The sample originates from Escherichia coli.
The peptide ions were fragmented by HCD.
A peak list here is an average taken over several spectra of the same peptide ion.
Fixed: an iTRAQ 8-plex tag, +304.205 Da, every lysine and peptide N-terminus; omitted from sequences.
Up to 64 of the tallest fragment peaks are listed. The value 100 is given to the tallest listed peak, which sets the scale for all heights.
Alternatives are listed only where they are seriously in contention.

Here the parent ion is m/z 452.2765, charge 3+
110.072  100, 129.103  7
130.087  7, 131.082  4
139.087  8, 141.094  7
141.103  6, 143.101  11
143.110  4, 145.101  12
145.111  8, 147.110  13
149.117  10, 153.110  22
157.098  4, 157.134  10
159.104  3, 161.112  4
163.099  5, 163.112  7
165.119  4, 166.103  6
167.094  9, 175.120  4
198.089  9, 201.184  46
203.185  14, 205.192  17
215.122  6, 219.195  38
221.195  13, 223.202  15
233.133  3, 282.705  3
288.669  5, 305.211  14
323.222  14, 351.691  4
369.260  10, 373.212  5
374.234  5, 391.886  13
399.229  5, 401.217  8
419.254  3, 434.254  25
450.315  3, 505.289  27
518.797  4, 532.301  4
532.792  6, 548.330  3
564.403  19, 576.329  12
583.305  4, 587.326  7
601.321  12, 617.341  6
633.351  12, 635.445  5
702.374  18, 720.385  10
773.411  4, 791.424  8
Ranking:
#1 EAAGSALK [0.99]
Mods: only the fixed ones | Chemical formula: C45[13C]14H103N15[15N]2O18 | Calculated mass: 1353.8077 Da | Cleavages seen: 6 of 7 | Protein match: Delta-aminolevulinic acid dehydratase (hemB, P0ACB2) | Protein positions: 206-213 | Species: Escherichia coli | Order not shown by the fragments: L7-K8
Labelled peaks: 282.705 y2++ | 305.211 intact tag | 434.254 b1+ | 505.289 b2+ | 548.330 a3+ | 564.403 y2+ | 576.329 b3+ | 633.351 b4+ | 635.445 y3+ | 702.374 b5-H2O+ | 720.385 b5+ | 773.411 b6-H2O+ | 791.424 b6+